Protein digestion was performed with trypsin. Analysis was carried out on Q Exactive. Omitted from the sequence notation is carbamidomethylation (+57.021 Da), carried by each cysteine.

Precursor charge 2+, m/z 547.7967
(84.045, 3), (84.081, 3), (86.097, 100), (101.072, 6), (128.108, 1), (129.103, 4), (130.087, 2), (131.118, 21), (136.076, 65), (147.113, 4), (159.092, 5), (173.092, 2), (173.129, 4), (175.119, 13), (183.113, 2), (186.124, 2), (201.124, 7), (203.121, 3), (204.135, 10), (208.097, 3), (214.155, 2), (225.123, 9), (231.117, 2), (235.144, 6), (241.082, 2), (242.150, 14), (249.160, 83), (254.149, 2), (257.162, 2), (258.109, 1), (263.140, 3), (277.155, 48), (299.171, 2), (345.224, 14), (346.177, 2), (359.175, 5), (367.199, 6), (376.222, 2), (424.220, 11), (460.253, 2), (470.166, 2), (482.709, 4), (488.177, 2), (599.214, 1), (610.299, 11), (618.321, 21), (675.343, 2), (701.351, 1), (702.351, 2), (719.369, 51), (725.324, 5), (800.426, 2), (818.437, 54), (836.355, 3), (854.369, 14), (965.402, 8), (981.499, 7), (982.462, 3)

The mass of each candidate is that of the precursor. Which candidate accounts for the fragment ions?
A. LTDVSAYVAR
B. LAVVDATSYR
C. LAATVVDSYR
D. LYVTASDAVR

Candidate D: LYVTASDAVR. Series b and y, matched ions: 3 for A, 2 for B, 2 for C and 9 for D.

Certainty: almost certain, 99%
Peaks accounted for: 86.097 is Imm-L/I; 249.160 is a2; 136.076 is Imm-Y; 818.437 is y8; 719.369 is y7; 277.155 is b2; 618.321 is y6; 345.224 is y3; 175.119 is y1; 981.499 is y9; 201.124 is VT internal; 235.144 is YV-CO internal; 173.129 is VT-CO internal; 263.140 is YV internal; 460.253 is y4; 800.426 is y8-H2O; 376.222 is b3; 183.113 is VT-H2O internal; 257.162 is y2-NH3; 173.092 is TA internal; 701.351 is y7-H2O
Further peaks fit a co-eluting peptide: LQEDWGYGK [z=2] - 147.113 is y1; 204.135 is y2; 242.150 is b2; 367.199 is y3; 424.220 is y4; 610.299 is y5; 725.324 is y6; 854.369 is y7